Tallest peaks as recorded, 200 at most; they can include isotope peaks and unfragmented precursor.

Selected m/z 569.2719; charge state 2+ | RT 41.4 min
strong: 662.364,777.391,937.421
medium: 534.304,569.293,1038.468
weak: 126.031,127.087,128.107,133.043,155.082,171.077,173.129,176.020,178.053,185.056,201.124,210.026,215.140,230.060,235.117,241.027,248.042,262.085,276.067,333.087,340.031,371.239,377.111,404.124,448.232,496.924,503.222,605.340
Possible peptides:
- VTC[Carbamidomethyl]DGAYRPV, 99%
Calculated monoisotopic mass: 1136.5284 Da
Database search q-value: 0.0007
Termini: one end was not made by the enzyme
Residues whose order the peaks leave open: P9-V10
Peaks accounted for:
mz,ion
133.043,imm C(cam)
173.129,a2
201.124,b2
215.140,y2
262.085,internal TC[Carbamidomethyl]
276.067,internal C[Carbamidomethyl]D
333.087,internal C[Carbamidomethyl]DG
371.239,y3
377.111,internal TC[Carbamidomethyl]D
404.124,internal C[Carbamidomethyl]DGA
448.232,internal GAYR
534.304,y4
605.340,y5
662.364,y6
777.391,y7
937.421,y8
1038.468,y9

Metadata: Biological source: Homo sapiens. Experimental condition: clinical group: ovarian cancer metastasis; extract: ECM enrichment, urea solubilization, trypsin digest. The digest was prepared with trypsin. These spectra were measured on Q Exactive.